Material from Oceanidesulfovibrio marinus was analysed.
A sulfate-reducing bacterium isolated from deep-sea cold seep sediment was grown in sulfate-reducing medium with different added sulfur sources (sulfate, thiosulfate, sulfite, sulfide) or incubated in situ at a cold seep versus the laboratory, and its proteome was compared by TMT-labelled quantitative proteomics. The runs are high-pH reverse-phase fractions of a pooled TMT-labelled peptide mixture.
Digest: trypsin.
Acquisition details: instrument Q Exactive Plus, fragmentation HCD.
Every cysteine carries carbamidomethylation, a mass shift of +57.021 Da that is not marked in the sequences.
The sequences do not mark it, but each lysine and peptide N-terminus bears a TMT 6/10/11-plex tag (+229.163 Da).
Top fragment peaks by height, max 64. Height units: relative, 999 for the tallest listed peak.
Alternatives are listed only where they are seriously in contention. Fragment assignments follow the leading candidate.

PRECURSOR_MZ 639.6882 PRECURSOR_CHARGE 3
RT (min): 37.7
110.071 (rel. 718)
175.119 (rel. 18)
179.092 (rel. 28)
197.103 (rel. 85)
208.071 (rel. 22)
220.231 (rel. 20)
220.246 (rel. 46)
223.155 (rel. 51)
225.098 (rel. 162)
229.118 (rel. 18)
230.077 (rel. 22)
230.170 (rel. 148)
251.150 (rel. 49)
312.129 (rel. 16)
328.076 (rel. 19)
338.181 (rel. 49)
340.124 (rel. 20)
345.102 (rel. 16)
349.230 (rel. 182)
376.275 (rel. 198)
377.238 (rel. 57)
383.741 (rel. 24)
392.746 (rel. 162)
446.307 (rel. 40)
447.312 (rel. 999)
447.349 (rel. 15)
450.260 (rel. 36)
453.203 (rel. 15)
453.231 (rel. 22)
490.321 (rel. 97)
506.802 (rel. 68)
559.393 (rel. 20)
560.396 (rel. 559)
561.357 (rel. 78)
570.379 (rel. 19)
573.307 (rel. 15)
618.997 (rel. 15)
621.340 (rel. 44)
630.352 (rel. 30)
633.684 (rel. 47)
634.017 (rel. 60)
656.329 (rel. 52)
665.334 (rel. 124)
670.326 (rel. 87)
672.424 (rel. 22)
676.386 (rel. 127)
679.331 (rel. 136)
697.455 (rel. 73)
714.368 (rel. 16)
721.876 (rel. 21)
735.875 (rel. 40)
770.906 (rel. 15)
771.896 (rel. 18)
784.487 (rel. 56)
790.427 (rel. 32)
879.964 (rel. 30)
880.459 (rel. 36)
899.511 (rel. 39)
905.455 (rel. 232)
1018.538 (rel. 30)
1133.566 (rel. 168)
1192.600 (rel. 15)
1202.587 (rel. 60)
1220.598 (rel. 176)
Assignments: 110.071 [immonium H] | 197.103 [SH-CO internal] | 223.155 [HI-CO internal] | 225.098 [SH internal] | 229.118 [DL internal] | 230.077 [DN internal] | 230.170 [cleaved tag] | 251.150 [HI internal] | 338.181 [SHI internal] | 340.124 [DSH internal] | 345.102 [DND internal] | 349.230 [y4++] | 376.275 [y1] | 377.238 [b1] | 383.741 [y5-H2O++] | 392.746 [y5++] | 447.312 [y2] | 450.260 [y6++] | 490.321 [b2] | 506.802 [y7++] | 560.396 [y3] | 561.357 [b3] | 621.340 [y9++] | 633.684 [parent-H2O+++] | 634.017 [parent-NH3+++] | 670.326 [b10-H2O++] | 676.386 [b4] | 679.331 [b10++] | 697.455 [y4] | 714.368 [y11++] | 735.875 [b11++] | 770.906 [y12++] | 784.487 [y5] | 790.427 [b5] | 899.511 [y6] | 905.455 [b6] | 1018.538 [b7] | 1133.566 [b8] | 1192.600 [a9] | 1202.587 [b9-H2O] | 1220.598 [b9]
Proposed sequence: FLADNDLDSHIAK
How sure: high, 99%
Mods: only the fixed ones
Elemental formula: C80[13C]8H139N19[15N]2O26
Monoisotopic mass: 1916.0409 Da
Precursor mass error: +1.0 ppm
Share of listed intensity explained: 89%
Backbone bonds with an ion: 12 of 12
Neutral mass: 1916.043 Da